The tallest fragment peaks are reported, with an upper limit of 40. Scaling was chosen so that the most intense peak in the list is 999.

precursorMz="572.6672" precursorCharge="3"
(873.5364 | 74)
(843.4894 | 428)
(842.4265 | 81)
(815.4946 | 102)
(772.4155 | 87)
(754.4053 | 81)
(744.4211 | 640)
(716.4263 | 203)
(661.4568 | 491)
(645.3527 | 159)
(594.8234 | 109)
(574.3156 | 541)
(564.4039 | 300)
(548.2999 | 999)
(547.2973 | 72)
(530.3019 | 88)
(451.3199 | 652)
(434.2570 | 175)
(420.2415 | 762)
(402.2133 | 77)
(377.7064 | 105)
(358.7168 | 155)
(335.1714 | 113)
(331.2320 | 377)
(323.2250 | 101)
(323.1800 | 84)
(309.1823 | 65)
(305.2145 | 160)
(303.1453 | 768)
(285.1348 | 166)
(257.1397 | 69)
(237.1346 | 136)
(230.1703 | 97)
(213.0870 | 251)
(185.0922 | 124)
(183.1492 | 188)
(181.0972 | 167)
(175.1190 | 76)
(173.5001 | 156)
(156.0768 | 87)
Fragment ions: 451.32 y1 +K(+304.21), 564.40 y2 +L, 661.46 y3 +P, 331.23 y3++, 873.54 y5 +PD, 420.24 b1 +(+304.21)-D, 574.32 b3 +PG, 772.42 b5 +PT, 754.41 b5-H2O, 744.42 a5, 305.21 tag ion
Peptide call: (+304.21)-DPGPTAPDPLK(+304.21) (almost certain, 99%)
Elemental formula: C65[13C]14H128N14[15N]4O23
Calculated mass: 1714.9751 Da
Error: +2.7 ppm
Share of listed intensity explained: 44%
Source protein: Microtubule-associated protein 6 (Map6, Q63560)
Position in protein: 909-919
Organism: Rattus norvegicus
Measured neutral mass: 1714.980 Da

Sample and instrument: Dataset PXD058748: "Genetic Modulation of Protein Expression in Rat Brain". Taxon: Rattus norvegicus. The sample: material: whole brain. The protease used was trypsin. Data were collected with HCD fragmentation on Orbitrap Fusion.